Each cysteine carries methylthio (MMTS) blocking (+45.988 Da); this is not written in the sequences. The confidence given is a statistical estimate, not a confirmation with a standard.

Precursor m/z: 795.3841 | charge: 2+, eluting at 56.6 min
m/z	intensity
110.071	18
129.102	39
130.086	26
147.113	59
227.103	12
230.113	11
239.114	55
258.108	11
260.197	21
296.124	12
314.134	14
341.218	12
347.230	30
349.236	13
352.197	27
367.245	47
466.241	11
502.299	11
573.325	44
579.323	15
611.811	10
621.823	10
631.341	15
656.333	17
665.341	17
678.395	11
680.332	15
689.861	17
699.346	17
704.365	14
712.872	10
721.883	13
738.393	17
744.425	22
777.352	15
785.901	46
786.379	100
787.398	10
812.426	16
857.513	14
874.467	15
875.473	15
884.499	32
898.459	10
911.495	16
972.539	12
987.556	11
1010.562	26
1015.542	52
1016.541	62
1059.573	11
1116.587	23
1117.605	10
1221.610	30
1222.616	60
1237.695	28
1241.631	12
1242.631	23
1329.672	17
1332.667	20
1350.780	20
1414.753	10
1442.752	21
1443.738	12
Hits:
1) QESEGSDLLENQIK (confidence 0.99)
Mods: none | Molecular formula: C65H108N18O28 | Matched intensity: 27% | Cleavages seen: 10 of 13 | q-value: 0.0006 | From protein: Vacuolar protein sorting 13 homolog C (Vps13c, A0A8I5ZMR7) | Species: Rattus norvegicus | Order taken from the database: Q1-E2, S3-E4, N11-Q12
Labelled peaks:
147.11 → y1+
260.20 → y2+
502.30 → y4+
631.34 → y5+
744.43 → y6+
857.51 → y7+
972.54 → y8+
1059.57 → y9+
1116.59 → y10+
1332.67 → y12+
258.11 → b2+
129.10 → y1-H2O+
130.09 → y1-NH3+
230.11 → a2+
786.38 → p-H2O++

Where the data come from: Sampled organism(s): Rattus norvegicus. Conditions of this sample: strain: BXH6 recombinant inbred; material: liver; genotype: wild type. Digestion: trypsin. Acquired on Orbitrap Exploris 480 with HCD.